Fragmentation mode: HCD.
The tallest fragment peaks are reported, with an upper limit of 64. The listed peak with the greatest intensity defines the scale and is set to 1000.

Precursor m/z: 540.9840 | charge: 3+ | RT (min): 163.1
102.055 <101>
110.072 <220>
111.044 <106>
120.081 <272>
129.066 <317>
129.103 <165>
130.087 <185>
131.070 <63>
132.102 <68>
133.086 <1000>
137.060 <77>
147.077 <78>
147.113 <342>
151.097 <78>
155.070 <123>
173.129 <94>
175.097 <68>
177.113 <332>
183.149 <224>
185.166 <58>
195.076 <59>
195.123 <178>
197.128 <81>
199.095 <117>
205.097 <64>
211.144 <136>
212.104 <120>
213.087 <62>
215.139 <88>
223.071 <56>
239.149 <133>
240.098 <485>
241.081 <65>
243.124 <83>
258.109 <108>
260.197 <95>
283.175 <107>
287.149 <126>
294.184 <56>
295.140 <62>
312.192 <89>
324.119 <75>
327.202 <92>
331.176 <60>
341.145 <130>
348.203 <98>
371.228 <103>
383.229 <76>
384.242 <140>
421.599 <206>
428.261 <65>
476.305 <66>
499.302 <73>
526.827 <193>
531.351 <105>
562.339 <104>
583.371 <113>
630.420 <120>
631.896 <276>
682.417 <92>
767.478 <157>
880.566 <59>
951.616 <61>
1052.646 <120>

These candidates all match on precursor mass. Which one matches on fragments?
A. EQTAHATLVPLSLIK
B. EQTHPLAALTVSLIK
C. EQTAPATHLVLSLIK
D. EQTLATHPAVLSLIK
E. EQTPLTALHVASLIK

E; EQTPLTALHVASLIK. Series b and y, matched ions: 5 for A, 5 for B, 5 for C, 5 for D and 14 for E.

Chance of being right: 0.99
Fragment ions: y(1) (147.113), y(2) (260.197), y(5) (531.351), y(6) (630.420), y(7) (767.478), y(7)(2+) (384.242), y(8) (880.566), y(9)(2+) (476.305), y(10) (1052.646), y(10)(2+) (526.827), y(11)(2+) (583.371), y(12)(2+) (631.896), y(12)(3+) (421.599), y(13)(2+) (682.417), b(2) (258.109), y(1)-18 (129.103), y(1)-17 (130.087), b(2)-18 (240.098), b(2)-17 (241.081), b(3)-18 (341.145), a(1) (102.055), internal-TPL-18 (294.184), internal-TPL (312.192), internal-VASL (371.228), internal-PLTA (383.229), imm. H (110.072)